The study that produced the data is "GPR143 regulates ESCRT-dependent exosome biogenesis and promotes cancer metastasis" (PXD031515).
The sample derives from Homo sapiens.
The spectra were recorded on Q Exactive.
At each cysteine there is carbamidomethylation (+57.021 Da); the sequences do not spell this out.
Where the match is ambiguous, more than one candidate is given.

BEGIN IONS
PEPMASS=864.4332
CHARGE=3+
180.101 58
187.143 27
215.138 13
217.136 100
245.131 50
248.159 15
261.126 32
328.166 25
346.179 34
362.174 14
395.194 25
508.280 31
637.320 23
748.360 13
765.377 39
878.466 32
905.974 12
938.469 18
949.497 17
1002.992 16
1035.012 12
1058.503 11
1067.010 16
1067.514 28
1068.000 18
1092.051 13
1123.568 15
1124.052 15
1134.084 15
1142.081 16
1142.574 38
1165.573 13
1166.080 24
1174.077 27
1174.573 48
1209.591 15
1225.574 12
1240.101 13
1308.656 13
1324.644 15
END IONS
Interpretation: IMTLEESVQHVVM(ox)EAIQELM(ox)TK (99%)
Modifications: oxidation on M13 and oxidation on M20
Molecular formula: C110H187N27O38S3
Theoretical neutral mass: 2590.2692 Da
Mass error: +3.3 ppm
Explained intensity: 74%
Protein match: Protein Hook homolog 2 (HOOK2, Q96ED9)
Position in protein: 135-156
Observed mass: 2590.278 Da
Peak identities:
187.143	int TL-CO
215.138	int TL
217.136	a2
245.131	b2
248.159	y2
261.126	int LM(ox)
328.166	b3-H2O
346.179	b3
362.174	int LM(ox)T
395.194	y3
508.280	y4
637.320	y5
765.377	y6
878.466	y7
949.497	y8
1035.012	y18-CH4SO(2+)
1058.503	y18-NH3(2+)
1067.010	y18(2+)
1067.514	y18(2+) iso1
1068.000	y18(2+) iso2
1142.081	y20-CH4SO(2+)
1142.574	y20-CH4SO(2+) iso1
1174.077	y20(2+)
1174.573	y20(2+) iso1
1225.574	y10
1324.644	y11